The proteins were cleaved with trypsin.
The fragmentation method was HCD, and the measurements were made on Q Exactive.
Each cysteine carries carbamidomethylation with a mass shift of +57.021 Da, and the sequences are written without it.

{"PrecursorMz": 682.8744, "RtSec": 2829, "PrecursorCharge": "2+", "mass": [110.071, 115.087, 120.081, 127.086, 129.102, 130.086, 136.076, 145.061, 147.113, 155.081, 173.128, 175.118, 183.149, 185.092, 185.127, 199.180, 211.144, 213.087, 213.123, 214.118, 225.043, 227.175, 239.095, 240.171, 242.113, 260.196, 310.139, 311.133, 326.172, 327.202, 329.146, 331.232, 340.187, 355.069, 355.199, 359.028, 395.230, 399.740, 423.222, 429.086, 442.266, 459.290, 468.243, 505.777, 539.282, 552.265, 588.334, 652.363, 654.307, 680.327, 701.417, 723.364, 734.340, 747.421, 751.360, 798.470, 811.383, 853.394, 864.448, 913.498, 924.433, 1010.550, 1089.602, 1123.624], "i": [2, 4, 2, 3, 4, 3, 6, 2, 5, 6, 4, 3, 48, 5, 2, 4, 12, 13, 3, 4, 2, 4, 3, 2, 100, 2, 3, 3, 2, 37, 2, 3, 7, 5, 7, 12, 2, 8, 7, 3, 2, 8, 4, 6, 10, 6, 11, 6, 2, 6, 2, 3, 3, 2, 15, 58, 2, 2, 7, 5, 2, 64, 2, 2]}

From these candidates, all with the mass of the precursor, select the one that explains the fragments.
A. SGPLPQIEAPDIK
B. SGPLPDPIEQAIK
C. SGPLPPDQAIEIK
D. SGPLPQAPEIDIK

SGPLPDPIEQAIK, option B. Counting the matched b and y ions gives 9 for A, 15 for B, 10 for C and 9 for D.

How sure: very high
Peak assignments: 242.113 [b3] | 1010.550 [y9] | 798.470 [y7] | 183.149 [internal-PL-CO] | 327.202 [a4] | 213.087 [internal-PD] | 211.144 [internal-PL] | 588.334 [y5] | 539.282 [internal-PIEQA] | 459.290 [y4] | 399.740 [y7++] | 340.187 [internal-PIE] | 355.199 [b4] | 423.222 [internal-PLPD] | 652.363 [internal-PIEQAI] | 505.777 [y9++] | 552.265 [internal-PDPIE] | 155.081 [internal-GP] | 680.327 [internal-PDPIEQ] | 185.092 [internal-PD-CO] | 913.498 [y8] | 147.113 [y1] | 468.243 [internal-PIEQ] | 129.102 [y1-H2O] | 214.118 [a3] | 127.086 [internal-GP-CO] | 331.232 [y3] | 310.139 [internal-PDP] | 130.086 [y1-NH3] | 311.133 [internal-EQA-H2O] | 1123.624 [y10] | 260.196 [y2] | 442.266 [y4-NH3] | 701.417 [y6] | 326.172 [internal-LPD] | 145.061 [b2] | 329.146 [internal-EQA] | 185.127 [internal-AI]